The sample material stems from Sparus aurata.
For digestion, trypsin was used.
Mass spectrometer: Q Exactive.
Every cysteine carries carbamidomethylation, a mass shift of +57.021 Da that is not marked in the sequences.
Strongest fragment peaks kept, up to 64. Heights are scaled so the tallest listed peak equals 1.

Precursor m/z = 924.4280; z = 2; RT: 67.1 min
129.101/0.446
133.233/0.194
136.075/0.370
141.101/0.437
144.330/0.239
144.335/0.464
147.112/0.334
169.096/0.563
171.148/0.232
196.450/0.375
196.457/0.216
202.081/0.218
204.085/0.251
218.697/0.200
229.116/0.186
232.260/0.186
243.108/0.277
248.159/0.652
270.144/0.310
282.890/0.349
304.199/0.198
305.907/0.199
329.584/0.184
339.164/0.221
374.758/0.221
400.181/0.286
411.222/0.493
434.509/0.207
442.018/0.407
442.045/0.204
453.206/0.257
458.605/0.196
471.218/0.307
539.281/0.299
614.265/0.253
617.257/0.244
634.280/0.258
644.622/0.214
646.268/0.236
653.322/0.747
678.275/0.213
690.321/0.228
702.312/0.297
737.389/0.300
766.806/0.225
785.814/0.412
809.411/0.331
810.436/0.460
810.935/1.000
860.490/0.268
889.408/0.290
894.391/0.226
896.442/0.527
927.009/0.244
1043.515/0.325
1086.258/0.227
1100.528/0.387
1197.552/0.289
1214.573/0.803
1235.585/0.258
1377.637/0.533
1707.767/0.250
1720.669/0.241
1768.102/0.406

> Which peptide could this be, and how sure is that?
APTSNYNGFSGVNQYTK 99%

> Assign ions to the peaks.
[(1214.573, "y(11)"), (653.322, "y(5)"), (248.159, "y(2)"), (169.096, "b(2)"), (1377.637, "y(12)"), (896.442, "y(8)"), (411.222, "y(3)"), (129.101, "y(1)-H2O"), (141.101, "a(2)"), (1100.528, "y(10)"), (136.075, "imm. Y"), (147.112, "y(1)"), (809.411, "y(7)"), (1043.515, "y(9)"), (270.144, "b(3)"), (471.218, "b(5)"), (539.281, "y(4)"), (1197.552, "y(11)-NH3"), (400.181, "PTSN internal"), (243.108, "NQ internal"), (634.280, "b(6)"), (453.206, "b(5)-H2O"), (617.257, "b(6)-NH3"), (339.164, "b(4)-H2O"), (202.081, "SN internal")]

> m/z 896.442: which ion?
The peak at m/z 896.442 belongs to y(8), i.e. the last 8 residues (SGVNQYTK), charge 1+.

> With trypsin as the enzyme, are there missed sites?
Missed sites: 0.